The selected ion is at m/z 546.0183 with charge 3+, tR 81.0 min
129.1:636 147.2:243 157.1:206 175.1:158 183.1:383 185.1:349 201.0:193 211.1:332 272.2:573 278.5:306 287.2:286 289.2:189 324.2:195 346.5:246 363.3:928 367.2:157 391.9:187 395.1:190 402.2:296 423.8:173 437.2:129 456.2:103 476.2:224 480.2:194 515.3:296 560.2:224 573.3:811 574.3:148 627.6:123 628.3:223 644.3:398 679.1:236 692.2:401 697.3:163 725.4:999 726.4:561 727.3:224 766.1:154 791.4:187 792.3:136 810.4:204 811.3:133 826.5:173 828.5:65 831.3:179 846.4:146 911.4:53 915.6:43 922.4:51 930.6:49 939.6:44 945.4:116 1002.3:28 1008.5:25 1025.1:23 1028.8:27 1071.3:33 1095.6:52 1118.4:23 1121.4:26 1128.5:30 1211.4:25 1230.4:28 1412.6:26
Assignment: LAKPLSSLTPLILAAK
Conf.: 40%
Next best: IAKPLSSLTPLILAAK, probability 40%; IAKPLSSLTPLIIAAK, probability 10%; LAKPLSSLTPLIIAAK, probability 10%
Leucine and isoleucine cannot be told apart here.
Fragment annotation for the leading candidate:
  129.1 y1-H2O
  147.2 y1
  157.1 b3²⁺ or a2
  185.1 b2
  201.0 y2-NH3
  289.2 y3
  363.3 y7²⁺
  402.2 y4
  456.2 b9²⁺
  515.3 y5
  628.3 y6
  697.3 b7
  725.4 y7
  810.4 b8
  811.3 b8 M+1
  826.5 y8
  911.4 b9
  939.6 y9
  1008.5 b10
  1095.6 y11-H2O

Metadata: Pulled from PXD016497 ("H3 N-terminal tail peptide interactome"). Sample origin: Xenopus laevis. The sample: material: egg extract; extract: biotinylated H3.3 N-terminal tail peptide pull-down, streptavidin beads. Enzyme used for proteolysis: trypsin. Mass spectrometer: Orbitrap Fusion. Fragmentation method: HCD. Fragment tolerance: 0.5 m/z.